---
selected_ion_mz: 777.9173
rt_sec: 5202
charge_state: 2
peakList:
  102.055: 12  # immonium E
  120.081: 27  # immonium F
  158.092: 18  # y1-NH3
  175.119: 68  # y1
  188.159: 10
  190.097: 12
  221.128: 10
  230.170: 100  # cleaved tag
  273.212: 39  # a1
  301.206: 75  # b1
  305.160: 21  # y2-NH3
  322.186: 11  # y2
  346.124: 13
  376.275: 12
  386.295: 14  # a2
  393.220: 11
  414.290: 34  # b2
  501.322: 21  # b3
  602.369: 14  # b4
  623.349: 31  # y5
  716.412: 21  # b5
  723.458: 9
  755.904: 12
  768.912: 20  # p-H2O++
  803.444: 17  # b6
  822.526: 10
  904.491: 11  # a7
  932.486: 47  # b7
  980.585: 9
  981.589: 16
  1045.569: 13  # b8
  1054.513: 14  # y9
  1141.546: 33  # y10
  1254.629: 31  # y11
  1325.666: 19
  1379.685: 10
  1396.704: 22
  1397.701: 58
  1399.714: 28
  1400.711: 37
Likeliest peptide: [TMT6plex]-ALSTNSELSTFR (0.99)
Chemical formula: C64[13C]4H112N17[15N]O23
Theoretical neutral mass: 1553.8252 Da
Precursor mass error: -3.3 ppm
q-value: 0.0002
Protein: Collectin-12 (Colec12, Q8K4Q8)
Taxon: Mus musculus
Observed mass: 1553.820 Da

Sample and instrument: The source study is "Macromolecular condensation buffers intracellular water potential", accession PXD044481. The sample was taken from Mus musculus. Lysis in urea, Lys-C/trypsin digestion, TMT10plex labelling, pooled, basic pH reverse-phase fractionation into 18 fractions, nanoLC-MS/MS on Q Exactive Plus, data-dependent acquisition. Enzyme used for proteolysis: trypsin. Fragmentation = HCD.